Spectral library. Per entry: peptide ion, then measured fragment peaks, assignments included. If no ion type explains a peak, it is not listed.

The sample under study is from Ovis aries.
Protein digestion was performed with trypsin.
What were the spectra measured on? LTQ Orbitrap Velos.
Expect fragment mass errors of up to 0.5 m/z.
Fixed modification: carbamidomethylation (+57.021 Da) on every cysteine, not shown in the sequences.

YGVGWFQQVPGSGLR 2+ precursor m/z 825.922
* <peak mz="345.3" i="2"/> y3
* <peak mz="489.3" i="2"/> y5
* <peak mz="535.3" i="4"/> a5
* <peak mz="563.4" i="3"/> b5
* <peak mz="568.4" i="3"/> y6-H2O
* <peak mz="586.4" i="100"/> y6
* <peak mz="587.4" i="6"/> y6 M+1
* <peak mz="682.4" i="4"/> a6
* <peak mz="685.5" i="15"/> y7
* <peak mz="692.4" i="2"/> b6-H2O
* <peak mz="710.4" i="4"/> b6
* <peak mz="795.5" i="5"/> y8-H2O
* <peak mz="796.5" i="9"/> y8-NH3
* <peak mz="797.5" i="3"/> y8-NH3 M+1
* <peak mz="924.7" i="3"/> y9-NH3
* <peak mz="941.6" i="14"/> y9
* <peak mz="966.6" i="5"/> b8
* <peak mz="1037.6" i="5"/> a9
* <peak mz="1047.7" i="8"/> b9-H2O
* <peak mz="1065.6" i="30"/> b9
* <peak mz="1066.6" i="2"/> b9 M+1
* <peak mz="1088.7" i="29"/> y10
* <peak mz="1089.7" i="3"/> y10 M+1
* <peak mz="1274.9" i="3"/> y11
* <peak mz="1331.7" i="4"/> y12
Match probability: 0.99

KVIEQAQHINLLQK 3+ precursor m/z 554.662
* <peak mz="228.2" i="12"/> b2
* <peak mz="388.2" i="16"/> y3
* <peak mz="433.3" i="20"/> y7(2+)
* <peak mz="470.3" i="12"/> b4
* <peak mz="501.5" i="21"/> y4
* <peak mz="596.9" i="12"/> y10(2+)
* <peak mz="615.3" i="60"/> y5
* <peak mz="616.3" i="24"/> y5 M+1
* <peak mz="638.0" i="14"/> b11(2+)
* <peak mz="661.4" i="20"/> y11(2+)
* <peak mz="669.6" i="14"/> b6
* <peak mz="694.8" i="20"/> b12(2+)
* <peak mz="718.2" i="91"/> y12(2+)
* <peak mz="728.6" i="58"/> y6
* <peak mz="729.5" i="20"/> y6 M+1
* <peak mz="767.7" i="100"/> y13(2+)
* <peak mz="797.5" i="31"/> b7
* <peak mz="798.6" i="13"/> b7 M+1
* <peak mz="865.6" i="27"/> y7
* <peak mz="934.7" i="12"/> b8
Match probability: 0.99